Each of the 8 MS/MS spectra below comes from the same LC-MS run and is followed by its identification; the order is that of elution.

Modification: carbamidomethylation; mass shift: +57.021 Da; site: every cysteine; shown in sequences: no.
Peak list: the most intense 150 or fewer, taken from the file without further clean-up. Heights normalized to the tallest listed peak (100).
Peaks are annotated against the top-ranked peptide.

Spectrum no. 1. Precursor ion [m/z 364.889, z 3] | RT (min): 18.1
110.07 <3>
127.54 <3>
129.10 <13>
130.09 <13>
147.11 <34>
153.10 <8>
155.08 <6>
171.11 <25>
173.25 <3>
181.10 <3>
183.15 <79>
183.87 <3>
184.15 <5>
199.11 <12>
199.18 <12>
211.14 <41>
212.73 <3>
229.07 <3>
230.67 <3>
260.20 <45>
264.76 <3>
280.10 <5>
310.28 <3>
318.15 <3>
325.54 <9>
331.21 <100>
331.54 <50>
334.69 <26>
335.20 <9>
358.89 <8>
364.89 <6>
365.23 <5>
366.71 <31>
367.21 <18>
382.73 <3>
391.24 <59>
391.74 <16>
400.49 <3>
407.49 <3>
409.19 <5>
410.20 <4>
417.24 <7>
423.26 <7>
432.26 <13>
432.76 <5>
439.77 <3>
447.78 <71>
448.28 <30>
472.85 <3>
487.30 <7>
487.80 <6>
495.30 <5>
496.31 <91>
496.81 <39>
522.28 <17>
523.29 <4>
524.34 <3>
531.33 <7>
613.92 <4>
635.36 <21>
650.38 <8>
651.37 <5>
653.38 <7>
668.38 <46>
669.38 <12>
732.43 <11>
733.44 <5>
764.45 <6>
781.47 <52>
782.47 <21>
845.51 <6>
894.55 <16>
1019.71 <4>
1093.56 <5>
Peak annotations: 147.11 = y1 | 260.20 = y2 | 668.38 = y5 | 334.69 = y5++ | 781.47 = y6 | 391.24 = y6++ | 894.55 = y7 | 447.78 = y7++ | 496.31 = y8++ | 331.21 = y8+++ | 199.11 = b2 | 129.10 = y1-H2O | 130.09 = y1-NH3 | 382.73 = y6-NH3++ | 487.30 = y8-H2O++ | 181.10 = b2-H2O | 171.11 = a2 | 358.89 = precursor-H2O+++ | 364.89 = precursor+++ | 183.15 = internal PI-CO | 211.14 = internal PI | 409.19 = internal HRD | 522.28 = internal IHRD | 110.07 = imm H | 184.15 = internal PI-CO 13C | 331.54 = y8+++ 13C | 335.20 = y5++ 13C | 365.23 = precursor+++ 13C | 391.74 = y6++ 13C | 448.28 = y7++ 13C | 487.80 = y8-H2O++ 13C | 496.81 = y8++ 13C | 782.47 = y6 13C
Leading candidate: TPIIHRDLK [99%]
Share of listed intensity explained: 78%; Order not fixed by the main ion series: H5-D7

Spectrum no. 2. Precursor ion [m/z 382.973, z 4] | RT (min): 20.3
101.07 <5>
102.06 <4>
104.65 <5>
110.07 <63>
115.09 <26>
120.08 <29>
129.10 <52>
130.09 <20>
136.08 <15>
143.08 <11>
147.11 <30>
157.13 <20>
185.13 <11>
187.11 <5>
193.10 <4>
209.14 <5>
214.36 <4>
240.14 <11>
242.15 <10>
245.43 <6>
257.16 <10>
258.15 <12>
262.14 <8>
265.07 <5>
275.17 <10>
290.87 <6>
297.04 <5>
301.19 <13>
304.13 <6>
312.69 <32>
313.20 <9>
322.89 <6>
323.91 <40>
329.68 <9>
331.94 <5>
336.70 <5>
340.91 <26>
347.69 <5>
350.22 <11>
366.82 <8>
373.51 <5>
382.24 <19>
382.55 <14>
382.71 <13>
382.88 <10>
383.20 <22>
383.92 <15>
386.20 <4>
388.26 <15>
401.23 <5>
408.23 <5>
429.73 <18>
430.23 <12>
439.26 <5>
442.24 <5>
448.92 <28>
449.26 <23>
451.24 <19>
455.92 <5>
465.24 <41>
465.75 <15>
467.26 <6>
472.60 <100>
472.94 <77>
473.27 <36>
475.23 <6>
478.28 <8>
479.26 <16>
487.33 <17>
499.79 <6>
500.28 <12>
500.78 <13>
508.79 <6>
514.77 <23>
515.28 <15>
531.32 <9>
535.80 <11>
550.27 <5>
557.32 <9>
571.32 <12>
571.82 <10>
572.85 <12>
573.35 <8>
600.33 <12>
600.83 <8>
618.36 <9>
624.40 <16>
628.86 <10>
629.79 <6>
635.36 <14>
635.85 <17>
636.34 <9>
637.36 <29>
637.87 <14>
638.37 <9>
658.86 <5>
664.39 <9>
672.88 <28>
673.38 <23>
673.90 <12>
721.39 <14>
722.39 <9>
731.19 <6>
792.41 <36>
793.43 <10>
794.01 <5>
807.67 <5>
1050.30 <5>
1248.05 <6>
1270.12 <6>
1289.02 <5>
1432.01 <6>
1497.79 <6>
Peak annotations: 147.11 = y1 | 275.17 = y2 | 388.26 = y3 | 487.33 = y4 | 624.40 = y5 | 312.69 = y5++ | 572.85 = y9++ | 637.36 = y10++ | 672.88 = y11++ | 448.92 = y11+++ | 472.60 = y12+++ | 185.13 = b2 | 571.32 = b10++ | 129.10 = y1-H2O | 130.09 = y1-NH3 | 257.16 = y2-H2O | 258.15 = y2-NH3 | 157.13 = a2 | 350.22 = internal HVL | 478.28 = internal HVLQ | 101.07 = imm Q | 102.06 = imm E | 110.07 = imm H | 472.94 = y12+++ 13C | 473.27 = y12+++ 13C2 | 571.82 = b10++ 13C | 573.35 = y9++ 13C | 673.38 = y11++ 13C
Leading candidate: IAAENRLHHVLQK [99%]
Share of listed intensity explained: 43%; Order not fixed by the main ion series: N5-H8

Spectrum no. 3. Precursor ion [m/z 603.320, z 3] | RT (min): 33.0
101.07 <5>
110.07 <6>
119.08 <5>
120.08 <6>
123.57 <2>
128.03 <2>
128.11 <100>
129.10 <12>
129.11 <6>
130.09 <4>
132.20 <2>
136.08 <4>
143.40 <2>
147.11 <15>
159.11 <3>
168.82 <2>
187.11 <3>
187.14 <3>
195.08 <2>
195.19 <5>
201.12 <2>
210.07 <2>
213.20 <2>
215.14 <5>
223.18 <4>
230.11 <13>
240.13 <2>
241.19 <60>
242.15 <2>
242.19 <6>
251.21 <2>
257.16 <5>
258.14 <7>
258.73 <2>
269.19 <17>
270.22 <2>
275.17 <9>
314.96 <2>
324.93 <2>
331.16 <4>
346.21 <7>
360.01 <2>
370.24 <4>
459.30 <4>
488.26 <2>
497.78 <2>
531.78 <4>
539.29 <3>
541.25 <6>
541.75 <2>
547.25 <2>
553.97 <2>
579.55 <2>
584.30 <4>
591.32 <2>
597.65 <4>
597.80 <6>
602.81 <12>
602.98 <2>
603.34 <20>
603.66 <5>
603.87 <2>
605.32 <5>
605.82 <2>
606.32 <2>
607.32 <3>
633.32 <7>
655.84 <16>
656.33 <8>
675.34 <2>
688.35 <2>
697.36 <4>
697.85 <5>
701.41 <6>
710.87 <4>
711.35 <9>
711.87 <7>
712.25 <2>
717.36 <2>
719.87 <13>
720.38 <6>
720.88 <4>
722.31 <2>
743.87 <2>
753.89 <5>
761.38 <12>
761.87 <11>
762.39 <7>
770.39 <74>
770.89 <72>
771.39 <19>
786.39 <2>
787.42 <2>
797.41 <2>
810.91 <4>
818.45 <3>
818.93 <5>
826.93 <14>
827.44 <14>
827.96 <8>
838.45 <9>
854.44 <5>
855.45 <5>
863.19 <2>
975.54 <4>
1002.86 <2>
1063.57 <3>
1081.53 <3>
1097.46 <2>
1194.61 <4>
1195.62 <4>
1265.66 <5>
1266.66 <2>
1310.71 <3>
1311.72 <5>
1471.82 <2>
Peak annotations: 147.11 = y1 | 275.17 = y2 | 346.21 = y3 | 459.30 = y4 | 701.41 = y6 | 838.45 = y7 | 975.54 = y8 | 488.26 = y8++ | 531.78 = y9++ | 605.32 = y10++ | 655.84 = y11++ | 719.87 = y12++ | 770.39 = y13++ | 826.93 = y14++ | 269.19 = b2 | 370.24 = b3 | 675.34 = b11++ | 129.10 = y1-H2O | 130.09 = y1-NH3 | 257.16 = y2-H2O | 258.14 = y2-NH3 | 710.87 = y12-H2O++ | 711.35 = y12-NH3++ | 761.38 = y13-H2O++ | 761.87 = y13-NH3++ | 128.11 = a1 | 241.19 = a2 | 597.65 = precursor-NH3+++ | 187.14 = internal IT-CO | 215.14 = internal IT | 230.11 = internal TQ | 242.15 = internal QL | 331.16 = internal TQT | 101.07 = imm Q | 110.07 = imm H | 120.08 = imm F | 129.11 = a1 13C | 242.19 = a2 13C | 605.82 = y10++ 13C | 606.32 = y10++ 13C2 | 770.89 = y13++ 13C | 771.39 = y13++ 13C2 | 827.44 = y14++ 13C
Leading candidate: (+42.01)-LITQTFSHHNQLAQK [99%]
Share of listed intensity explained: 69%; Order not fixed by the main ion series: N10-Q11

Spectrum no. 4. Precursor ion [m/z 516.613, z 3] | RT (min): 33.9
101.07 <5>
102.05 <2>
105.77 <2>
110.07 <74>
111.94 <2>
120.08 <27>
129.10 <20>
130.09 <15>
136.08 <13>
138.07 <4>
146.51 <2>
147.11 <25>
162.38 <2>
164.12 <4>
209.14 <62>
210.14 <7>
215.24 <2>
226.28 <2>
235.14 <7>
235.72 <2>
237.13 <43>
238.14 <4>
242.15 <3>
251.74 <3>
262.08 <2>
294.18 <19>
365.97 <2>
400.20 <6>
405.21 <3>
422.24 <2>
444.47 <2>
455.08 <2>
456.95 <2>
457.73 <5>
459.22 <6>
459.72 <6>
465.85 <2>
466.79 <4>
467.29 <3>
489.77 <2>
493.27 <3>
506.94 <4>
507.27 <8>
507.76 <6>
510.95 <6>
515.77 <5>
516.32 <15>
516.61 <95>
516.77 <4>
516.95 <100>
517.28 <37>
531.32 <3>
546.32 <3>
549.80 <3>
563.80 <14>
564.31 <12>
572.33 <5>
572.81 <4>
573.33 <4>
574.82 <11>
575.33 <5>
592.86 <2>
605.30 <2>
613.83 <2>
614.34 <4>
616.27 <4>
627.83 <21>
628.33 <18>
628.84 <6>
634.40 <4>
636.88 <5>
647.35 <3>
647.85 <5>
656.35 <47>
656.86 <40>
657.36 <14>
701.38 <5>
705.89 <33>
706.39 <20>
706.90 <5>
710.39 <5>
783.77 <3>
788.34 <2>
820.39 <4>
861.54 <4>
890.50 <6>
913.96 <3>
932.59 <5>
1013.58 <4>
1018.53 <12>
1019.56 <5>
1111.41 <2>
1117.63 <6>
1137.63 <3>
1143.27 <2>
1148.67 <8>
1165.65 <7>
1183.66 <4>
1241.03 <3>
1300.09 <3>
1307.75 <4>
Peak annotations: 147.11 = y1 | 294.18 = y2 | 422.24 = y3 | 634.40 = y5 | 861.54 = y7 | 466.79 = y8++ | 531.32 = y9++ | 574.82 = y10++ | 656.35 = y11++ | 705.89 = y12++ | 237.13 = b2 | 400.20 = b3 | 616.27 = b5 | 457.73 = b8++ | 507.27 = b9++ | 563.80 = b10++ | 627.83 = b11++ | 701.38 = b12++ | 129.10 = y1-H2O | 130.09 = y1-NH3 | 405.21 = y3-NH3 | 647.35 = y11-H2O++ | 647.85 = y11-NH3++ | 209.14 = a2 | 510.95 = precursor-NH3+++ | 516.61 = precursor+++ | 242.15 = internal LQ | 101.07 = imm Q | 102.05 = imm E | 110.07 = imm H | 120.08 = imm F | 136.08 = imm Y | 210.14 = a2 13C | 238.14 = b2 13C | 507.76 = b9++ 13C | 516.95 = precursor+++ 13C | 517.28 = precursor+++ 13C2 | 564.31 = b10++ 13C | 628.33 = b11++ 13C | 656.86 = y11++ 13C | 657.36 = y11++ 13C2 | 706.39 = y12++ 13C | 706.90 = y12++ 13C2
Leading candidate: HVYSEAARVLQFK [99%]
Share of listed intensity explained: 79%; Order not fixed by the main ion series: A7-R8

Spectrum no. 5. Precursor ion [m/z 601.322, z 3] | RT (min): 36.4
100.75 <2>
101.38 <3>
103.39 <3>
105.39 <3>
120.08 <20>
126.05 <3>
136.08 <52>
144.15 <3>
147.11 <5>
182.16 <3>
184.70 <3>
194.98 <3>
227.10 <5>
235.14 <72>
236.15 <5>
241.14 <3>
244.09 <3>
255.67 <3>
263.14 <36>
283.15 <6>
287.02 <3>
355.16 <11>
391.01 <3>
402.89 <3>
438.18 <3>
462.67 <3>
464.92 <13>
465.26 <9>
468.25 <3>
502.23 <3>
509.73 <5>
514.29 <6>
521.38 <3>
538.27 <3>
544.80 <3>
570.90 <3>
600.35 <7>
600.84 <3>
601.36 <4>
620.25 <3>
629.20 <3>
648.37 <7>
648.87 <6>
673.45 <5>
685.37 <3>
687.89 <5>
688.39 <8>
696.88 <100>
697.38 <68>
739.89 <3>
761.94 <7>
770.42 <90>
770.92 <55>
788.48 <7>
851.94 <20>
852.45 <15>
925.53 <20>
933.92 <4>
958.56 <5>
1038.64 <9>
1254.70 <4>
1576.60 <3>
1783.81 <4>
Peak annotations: 147.11 = y1 | 673.45 = y6 | 925.53 = y8 | 648.37 = y11++ | 696.88 = y12++ | 464.92 = y12+++ | 770.42 = y13++ | 851.94 = y14++ | 263.14 = b2 | 687.89 = y12-H2O++ | 235.14 = a2 | 227.10 = internal PE | 355.16 = internal PEQ | 468.25 = internal PEQI | 502.23 = internal FPEQ | 120.08 = imm F | 136.08 = imm Y | 236.15 = a2 13C | 648.87 = y11++ 13C | 697.38 = y12++ 13C | 770.92 = y13++ 13C | 852.45 = y14++ 13C
Leading candidate: VYFPEQIHDVVRATK [99%]
Share of listed intensity explained: 79%; Order not fixed by the main ion series: E5-I7, H8-D9, V10-T14

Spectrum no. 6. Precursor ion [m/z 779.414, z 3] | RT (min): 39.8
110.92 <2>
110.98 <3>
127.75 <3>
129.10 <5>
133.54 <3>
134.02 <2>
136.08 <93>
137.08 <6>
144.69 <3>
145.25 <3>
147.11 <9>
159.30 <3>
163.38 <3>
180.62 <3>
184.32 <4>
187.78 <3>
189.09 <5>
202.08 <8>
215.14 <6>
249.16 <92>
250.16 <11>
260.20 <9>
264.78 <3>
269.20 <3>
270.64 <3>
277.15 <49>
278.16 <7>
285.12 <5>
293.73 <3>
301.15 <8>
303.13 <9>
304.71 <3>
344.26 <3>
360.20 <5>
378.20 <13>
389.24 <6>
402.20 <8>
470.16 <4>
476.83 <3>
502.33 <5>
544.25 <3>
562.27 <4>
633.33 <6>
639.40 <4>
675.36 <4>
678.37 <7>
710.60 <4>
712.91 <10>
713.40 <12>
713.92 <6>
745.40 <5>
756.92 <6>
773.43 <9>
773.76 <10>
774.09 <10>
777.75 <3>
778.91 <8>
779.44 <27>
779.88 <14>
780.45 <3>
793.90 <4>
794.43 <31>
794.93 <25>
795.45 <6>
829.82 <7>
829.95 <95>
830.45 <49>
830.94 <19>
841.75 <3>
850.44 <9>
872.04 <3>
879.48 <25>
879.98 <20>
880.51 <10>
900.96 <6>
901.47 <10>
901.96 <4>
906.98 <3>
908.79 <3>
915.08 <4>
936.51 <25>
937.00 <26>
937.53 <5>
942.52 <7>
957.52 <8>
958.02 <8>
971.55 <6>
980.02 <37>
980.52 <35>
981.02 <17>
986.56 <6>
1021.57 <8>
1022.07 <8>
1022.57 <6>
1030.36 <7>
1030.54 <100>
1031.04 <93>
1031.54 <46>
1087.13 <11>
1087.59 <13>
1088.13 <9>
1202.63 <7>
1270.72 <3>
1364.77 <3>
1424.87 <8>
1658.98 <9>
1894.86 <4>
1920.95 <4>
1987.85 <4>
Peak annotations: 147.11 = y1 | 260.20 = y2 | 389.24 = y3 | 502.33 = y4 | 639.40 = y5 | 712.91 = y13++ | 794.43 = y14++ | 829.95 = y15++ | 879.48 = y16++ | 936.51 = y17++ | 980.02 = y18++ | 1030.54 = y19++ | 277.15 = b2 | 378.20 = b3 | 129.10 = y1-H2O | 360.20 = b3-H2O | 249.16 = a2 | 189.09 = internal TS | 202.08 = internal SN | 215.14 = internal LT | 285.12 = internal TSN-H2O | 301.15 = internal SNV | 303.13 = internal TSN | 136.08 = imm Y | 137.08 = imm Y 13C | 250.16 = a2 13C | 278.16 = b2 13C | 794.93 = y14++ 13C | 830.45 = y15++ 13C | 830.94 = y15++ 13C2 | 879.98 = y16++ 13C | 937.00 = y17++ 13C | 980.52 = y18++ 13C | 981.02 = y18++ 13C2 | 1031.04 = y19++ 13C | 1031.54 = y19++ 13C2
Leading candidate: YLTSNVAYGSTGIRDVHLELK [99%]
Share of listed intensity explained: 70%; Order not fixed by the main ion series: Y1-L2, G9-V16

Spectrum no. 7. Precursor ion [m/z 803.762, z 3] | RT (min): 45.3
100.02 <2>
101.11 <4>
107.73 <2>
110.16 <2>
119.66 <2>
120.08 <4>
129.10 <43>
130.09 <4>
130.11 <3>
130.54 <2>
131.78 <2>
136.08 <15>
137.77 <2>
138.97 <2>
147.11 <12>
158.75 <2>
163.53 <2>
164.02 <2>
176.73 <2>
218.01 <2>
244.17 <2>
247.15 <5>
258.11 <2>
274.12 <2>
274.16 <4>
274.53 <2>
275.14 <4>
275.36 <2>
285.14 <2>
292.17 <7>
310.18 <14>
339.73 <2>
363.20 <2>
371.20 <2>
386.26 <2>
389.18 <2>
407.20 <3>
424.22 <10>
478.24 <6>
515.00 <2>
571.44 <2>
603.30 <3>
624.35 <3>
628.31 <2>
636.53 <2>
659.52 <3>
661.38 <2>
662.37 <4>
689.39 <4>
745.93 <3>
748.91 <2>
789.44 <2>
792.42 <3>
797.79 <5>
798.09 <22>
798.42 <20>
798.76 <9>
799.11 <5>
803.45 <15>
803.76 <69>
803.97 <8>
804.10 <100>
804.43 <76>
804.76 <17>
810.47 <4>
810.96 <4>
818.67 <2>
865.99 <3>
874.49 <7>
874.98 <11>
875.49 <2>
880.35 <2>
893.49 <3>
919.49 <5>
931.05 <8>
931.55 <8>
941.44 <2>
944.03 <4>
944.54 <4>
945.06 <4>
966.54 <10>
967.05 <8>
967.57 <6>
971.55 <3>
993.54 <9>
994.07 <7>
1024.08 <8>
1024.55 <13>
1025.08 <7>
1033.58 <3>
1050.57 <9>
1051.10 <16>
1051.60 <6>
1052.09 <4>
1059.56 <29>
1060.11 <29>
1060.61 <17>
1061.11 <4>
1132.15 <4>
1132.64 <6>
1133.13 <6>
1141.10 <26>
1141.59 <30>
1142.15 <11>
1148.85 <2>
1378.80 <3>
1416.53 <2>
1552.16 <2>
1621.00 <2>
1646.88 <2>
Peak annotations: 147.11 = y1 | 310.18 = y2 | 424.22 = y3 | 624.35 = y5 | 689.39 = y11++ | 745.93 = y12++ | 874.49 = y14++ | 966.54 = y16++ | 1059.56 = y18++ | 1141.10 = y19++ | 292.17 = b2 | 363.20 = b3 | 478.24 = b4 | 275.14 = b5++ | 662.37 = b6 | 893.49 = b15++ | 993.54 = b17++ | 1050.57 = b18++ | 129.10 = y1-H2O | 130.09 = y1-NH3 | 407.20 = y3-NH3 | 274.16 = b2-H2O | 101.11 = a1 | 798.09 = precursor-NH3+++ | 258.11 = internal ADA | 371.20 = internal LQE | 136.08 = imm Y | 130.11 = y1-H2O 13C | 798.42 = precursor-NH3+++ 13C | 967.05 = y16++ 13C | 1141.59 = y19++ 13C
Leading candidate: KYADALQEIIQERNLTVNYK [99%]
Share of listed intensity explained: 35%; Order not fixed by the main ion series: Q7-E8, I10-L15, T16-V17

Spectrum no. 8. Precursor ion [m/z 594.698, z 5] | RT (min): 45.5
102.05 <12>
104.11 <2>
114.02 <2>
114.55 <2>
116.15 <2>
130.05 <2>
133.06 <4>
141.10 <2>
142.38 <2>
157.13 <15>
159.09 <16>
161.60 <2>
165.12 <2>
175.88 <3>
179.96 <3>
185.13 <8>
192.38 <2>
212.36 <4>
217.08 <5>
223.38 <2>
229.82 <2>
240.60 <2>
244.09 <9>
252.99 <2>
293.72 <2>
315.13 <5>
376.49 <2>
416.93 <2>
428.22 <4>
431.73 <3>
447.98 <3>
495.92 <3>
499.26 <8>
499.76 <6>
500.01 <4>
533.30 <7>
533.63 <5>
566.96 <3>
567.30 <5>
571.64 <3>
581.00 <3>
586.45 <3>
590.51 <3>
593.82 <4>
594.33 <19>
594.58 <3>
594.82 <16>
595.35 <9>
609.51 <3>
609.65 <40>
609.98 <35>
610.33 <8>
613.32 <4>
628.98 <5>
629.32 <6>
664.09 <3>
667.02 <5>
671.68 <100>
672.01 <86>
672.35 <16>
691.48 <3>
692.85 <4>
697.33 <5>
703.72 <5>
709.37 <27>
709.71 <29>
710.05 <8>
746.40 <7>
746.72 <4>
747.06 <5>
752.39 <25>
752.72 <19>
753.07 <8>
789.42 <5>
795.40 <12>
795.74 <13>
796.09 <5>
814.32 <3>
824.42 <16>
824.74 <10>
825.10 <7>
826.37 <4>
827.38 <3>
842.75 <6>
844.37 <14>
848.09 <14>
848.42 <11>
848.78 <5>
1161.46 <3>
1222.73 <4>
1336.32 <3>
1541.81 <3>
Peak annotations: 533.30 = y13+++ | 571.64 = y14+++ | 609.65 = y15+++ | 671.68 = y16+++ | 709.37 = y17+++ | 752.39 = y18+++ | 795.40 = y19+++ | 824.42 = y20+++ | 848.09 = y21+++ | 185.13 = b2 | 428.22 = b4 | 499.26 = b5 | 844.37 = b8 | 697.33 = b7-H2O | 826.37 = b8-H2O | 157.13 = a2 | 217.08 = internal SE | 244.09 = internal DQ | 315.13 = internal DQA | 102.05 = imm E | 159.09 = imm W | 533.63 = y13+++ 13C | 609.98 = y15+++ 13C | 672.01 = y16+++ 13C | 672.35 = y16+++ 13C2 | 709.71 = y17+++ 13C | 795.74 = y19+++ 13C | 827.38 = b8-H2O 13C | 848.42 = y21+++ 13C
Leading candidate: ALDQASEEIWNDFREAAEAHRQVRK [90%]
Share of listed intensity explained: 66%; Order not fixed by the main ion series: A1-L2, D3-Q4, F13-K25

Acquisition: Sample: Homo sapiens. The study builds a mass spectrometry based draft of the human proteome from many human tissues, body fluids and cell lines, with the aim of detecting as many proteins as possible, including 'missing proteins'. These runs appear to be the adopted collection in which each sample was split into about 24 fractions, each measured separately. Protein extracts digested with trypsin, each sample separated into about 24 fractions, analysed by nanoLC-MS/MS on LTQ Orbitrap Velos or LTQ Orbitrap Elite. Digestion of the proteins employed trypsin. Fragmentation was done with HCD.